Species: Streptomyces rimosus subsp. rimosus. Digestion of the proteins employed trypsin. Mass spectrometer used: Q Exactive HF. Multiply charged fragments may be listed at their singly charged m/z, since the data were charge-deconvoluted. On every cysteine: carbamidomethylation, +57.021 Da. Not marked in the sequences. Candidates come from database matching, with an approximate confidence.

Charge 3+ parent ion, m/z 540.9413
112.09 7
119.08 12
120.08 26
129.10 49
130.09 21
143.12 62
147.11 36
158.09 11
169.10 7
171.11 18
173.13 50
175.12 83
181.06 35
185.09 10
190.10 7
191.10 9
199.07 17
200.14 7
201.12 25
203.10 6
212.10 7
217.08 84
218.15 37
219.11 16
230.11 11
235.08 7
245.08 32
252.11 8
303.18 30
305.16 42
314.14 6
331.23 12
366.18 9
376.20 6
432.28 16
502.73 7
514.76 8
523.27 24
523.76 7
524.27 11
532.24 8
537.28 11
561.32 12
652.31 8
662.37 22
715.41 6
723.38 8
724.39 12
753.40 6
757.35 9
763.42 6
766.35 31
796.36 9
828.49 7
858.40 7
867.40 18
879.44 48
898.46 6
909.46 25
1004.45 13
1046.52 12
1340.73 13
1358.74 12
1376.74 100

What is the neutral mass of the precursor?
Applying (m/z − 1.00728) × 3 yields 1619.802 Da.

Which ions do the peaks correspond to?
imm(R-NH3) 112.09, y_1-H2O+ 129.10, y_1-NH3+ 130.09, y_1+ 147.11, y_2-H2O+ 200.14, y_2-NH3+ 201.12, a_2+ 217.08, y_2+ 218.15, b_2+ 245.08, y_3+ 331.23, y_4+ 432.28, y_5+ 561.32, y_6+ 662.37, y_14++ 753.40, b_7+ 757.35, y_7+ 763.42, b_8+ 858.40, y_13-H2O+ 1358.74, y_13+ 1376.74

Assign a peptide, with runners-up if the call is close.
DEGIRGETTTETLAK
Est. probability: 99%

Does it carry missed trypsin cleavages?
1 skipped, after R5.

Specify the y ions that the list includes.
y1, y2, y3, y4, y5, y6, y7, y13 and y14.

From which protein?
Probable acetyl-CoA acetyltransferase (SRIMR7_12435, A0ABY3Z019), residues 224 to 238.

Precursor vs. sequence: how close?
Theory gives m/z 540.9407; the error is then +1.1 ppm.